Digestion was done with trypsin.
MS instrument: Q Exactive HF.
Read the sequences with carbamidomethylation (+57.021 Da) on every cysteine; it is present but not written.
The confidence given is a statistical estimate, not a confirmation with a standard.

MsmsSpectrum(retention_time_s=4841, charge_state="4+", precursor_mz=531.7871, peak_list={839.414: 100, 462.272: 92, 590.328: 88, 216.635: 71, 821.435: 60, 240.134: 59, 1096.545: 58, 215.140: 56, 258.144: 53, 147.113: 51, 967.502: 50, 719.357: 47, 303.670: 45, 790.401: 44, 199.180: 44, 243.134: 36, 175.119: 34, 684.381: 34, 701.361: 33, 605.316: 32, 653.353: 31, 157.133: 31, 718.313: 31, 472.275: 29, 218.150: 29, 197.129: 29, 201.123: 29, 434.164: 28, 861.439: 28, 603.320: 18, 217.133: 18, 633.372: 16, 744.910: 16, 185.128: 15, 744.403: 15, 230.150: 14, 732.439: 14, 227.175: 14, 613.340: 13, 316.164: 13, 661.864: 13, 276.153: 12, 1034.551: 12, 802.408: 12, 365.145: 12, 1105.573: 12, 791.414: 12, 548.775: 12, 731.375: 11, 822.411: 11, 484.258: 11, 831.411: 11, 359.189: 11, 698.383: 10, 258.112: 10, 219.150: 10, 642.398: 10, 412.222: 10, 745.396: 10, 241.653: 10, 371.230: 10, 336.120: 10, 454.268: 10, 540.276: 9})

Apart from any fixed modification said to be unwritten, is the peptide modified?
No, none to report.

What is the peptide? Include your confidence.
TKELMQALIEKGEYTLEK - firm

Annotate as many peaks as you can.
y1 147.113
y2 276.153
y5 653.353
y7 839.414
y8 967.502
y8^2 484.258
y9 1096.545
y9^2 548.775
y10^2 605.316
y11^2 661.864
b2 230.150
b3 359.189
b4 472.275
b5 603.320
b6 731.375
b7 802.408
y2-H2O 258.144
y3-H2O 371.230
y9-NH3^2 540.276
b4-H2O 454.268

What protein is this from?
Threonine synthase (IGS65_007990, A0AAX1K1Z2), residues 344 to 361.